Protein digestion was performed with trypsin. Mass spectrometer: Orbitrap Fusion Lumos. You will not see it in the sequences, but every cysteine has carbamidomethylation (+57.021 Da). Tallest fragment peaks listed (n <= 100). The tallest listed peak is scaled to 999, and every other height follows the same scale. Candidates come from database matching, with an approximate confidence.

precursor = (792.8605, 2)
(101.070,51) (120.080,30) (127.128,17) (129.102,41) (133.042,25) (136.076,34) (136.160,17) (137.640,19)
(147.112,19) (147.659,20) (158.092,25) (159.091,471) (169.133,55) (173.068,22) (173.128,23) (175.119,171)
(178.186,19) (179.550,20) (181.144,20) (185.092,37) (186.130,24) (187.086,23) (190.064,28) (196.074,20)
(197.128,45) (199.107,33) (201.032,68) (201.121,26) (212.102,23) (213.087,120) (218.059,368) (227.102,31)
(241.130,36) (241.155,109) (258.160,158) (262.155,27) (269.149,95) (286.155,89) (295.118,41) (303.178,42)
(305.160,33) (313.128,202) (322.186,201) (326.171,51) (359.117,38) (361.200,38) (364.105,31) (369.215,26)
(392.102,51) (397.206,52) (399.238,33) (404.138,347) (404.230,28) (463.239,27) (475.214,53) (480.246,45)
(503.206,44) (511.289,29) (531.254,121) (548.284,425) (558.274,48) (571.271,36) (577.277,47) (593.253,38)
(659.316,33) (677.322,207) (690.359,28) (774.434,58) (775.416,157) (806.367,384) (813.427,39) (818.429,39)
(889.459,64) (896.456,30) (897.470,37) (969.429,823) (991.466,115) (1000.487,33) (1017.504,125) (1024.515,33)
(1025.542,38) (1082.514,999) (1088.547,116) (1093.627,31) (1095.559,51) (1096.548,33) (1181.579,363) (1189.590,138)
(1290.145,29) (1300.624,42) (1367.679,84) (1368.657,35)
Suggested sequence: GCWVLYEEPEFR 99%
Modifications: only the fixed ones; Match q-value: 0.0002; Observed mass: 1583.706 Da; Residues whose order the peaks leave open: G1-C2, P9-E10
Marked peaks:
* 1082.51 = y(8)
* 969.43 = y(7)
* 159.09 = immonium W
* 548.28 = y(4)
* 806.37 = y(6)
* 218.06 = b(2)
* 1181.58 = y(9)
* 404.14 = b(3)
* 677.32 = y(5)
* 322.19 = y(2)
* 175.12 = y(1)
* 258.16 = int WV-CO
* 531.25 = y(4)-NH3
* 286.16 = int WV
* 475.21 = a(4)
* 503.21 = b(4)
* 136.08 = immonium Y
* 305.16 = y(2)-NH3
* 399.24 = int WVL
* 659.32 = y(5)-H2O
* 199.11 = int EP-CO
* 227.10 = int EP
* 120.08 = immonium F
* 190.06 = a(2)
* 158.09 = y(1)-NH3
* 133.04 = immonium C(cam)